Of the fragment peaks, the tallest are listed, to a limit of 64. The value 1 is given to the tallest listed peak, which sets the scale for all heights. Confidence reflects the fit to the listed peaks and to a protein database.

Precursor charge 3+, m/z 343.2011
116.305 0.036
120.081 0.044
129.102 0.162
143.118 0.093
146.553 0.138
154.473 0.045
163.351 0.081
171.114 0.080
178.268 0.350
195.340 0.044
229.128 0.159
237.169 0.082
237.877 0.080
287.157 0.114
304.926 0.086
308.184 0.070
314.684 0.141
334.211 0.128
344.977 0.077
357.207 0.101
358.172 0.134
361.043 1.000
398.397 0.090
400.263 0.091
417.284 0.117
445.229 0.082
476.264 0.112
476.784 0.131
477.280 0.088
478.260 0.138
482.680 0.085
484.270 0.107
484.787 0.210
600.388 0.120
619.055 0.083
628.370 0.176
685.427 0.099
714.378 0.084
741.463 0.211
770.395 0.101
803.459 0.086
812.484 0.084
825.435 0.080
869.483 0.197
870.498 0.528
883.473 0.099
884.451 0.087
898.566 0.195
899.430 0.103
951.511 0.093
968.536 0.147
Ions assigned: z7 770.395, z8 +I 883.473, b4 400.263, c4 417.284, c6 +NP 628.370, c7 +L 741.463, c8 +E 870.498
Peptide candidates:
1) KIASNPLER [0.99]
Error: -0.7 ppm; Bonds covered: 6 of 8; Protein match: Protein TASOR (TASOR, Q9UK61); Protein positions: 1110-1118; Precursor neutral mass: 1026.581 Da; Stretches of unproven order: A3-S4, N5-P6

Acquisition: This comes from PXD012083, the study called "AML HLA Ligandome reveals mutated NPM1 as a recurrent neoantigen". The biological source of the sample is Homo sapiens. The study profiles HLA class I and class II (HLA-DR) ligandomes of primary acute myeloid leukemia tumor samples and two AML cell lines to look for endogenous neoantigens from recurrent shared mutations such as NPM1. Thirteen patient PBMC samples were each measured three times with complementary acquisition methods on an Orbitrap Elite, and the cell lines were measured on a Fusion Lumos. Sample details: clinical group: acute myeloid leukemia; extract: HLA-bound peptides (immunoprecipitation). The analysis was done without digesting the sample with a protease. Frag. method: EThcD.